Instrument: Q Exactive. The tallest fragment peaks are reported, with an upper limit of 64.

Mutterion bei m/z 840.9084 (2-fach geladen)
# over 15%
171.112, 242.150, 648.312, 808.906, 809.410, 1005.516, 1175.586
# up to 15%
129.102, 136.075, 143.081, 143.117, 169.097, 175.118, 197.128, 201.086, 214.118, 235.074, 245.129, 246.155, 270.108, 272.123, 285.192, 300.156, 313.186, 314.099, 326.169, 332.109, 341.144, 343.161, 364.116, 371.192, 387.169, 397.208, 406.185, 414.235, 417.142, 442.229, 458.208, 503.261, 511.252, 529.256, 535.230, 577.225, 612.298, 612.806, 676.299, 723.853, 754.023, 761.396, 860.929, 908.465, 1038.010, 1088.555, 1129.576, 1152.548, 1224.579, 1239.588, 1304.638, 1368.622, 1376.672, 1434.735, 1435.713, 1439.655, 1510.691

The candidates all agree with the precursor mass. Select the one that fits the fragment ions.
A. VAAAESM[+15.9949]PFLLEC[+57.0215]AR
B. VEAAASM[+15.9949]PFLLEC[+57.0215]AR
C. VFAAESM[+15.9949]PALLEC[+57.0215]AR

VAAAESM[+15.9949]PFLLEC[+57.0215]AR, candidate A.

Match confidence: 0.99
Peak assignments: int. AA 143.081, a2 143.117, b2 171.112, y1 175.118, int. AE 201.086, int. AAA 214.118, int. SM[+15.9949] 235.074, b3 242.150, int. PF 245.129, y2 246.155, int. AAE 272.123, a4 285.192, b4 313.186, int. AAAE 343.161, int. ESM[+15.9949] 364.116, y3 406.185, a5 414.235, b5 442.229, y8++ 503.261, b6-H2O 511.252, b6 529.256, y4 535.230, b7-CH4SO 612.298, y5 648.312, b7 676.299, y6 761.396, precursor-CH4SO++ 808.906, precursor-CH4SO++ isotope 809.410, y7 908.465, y8 1005.516, y9-CH4SO 1088.555, y9 1152.548, y10-CH4SO 1175.586, y10 1239.588, y11-CH4SO 1304.638, y11 1368.622, y12 1439.655, y13 1510.691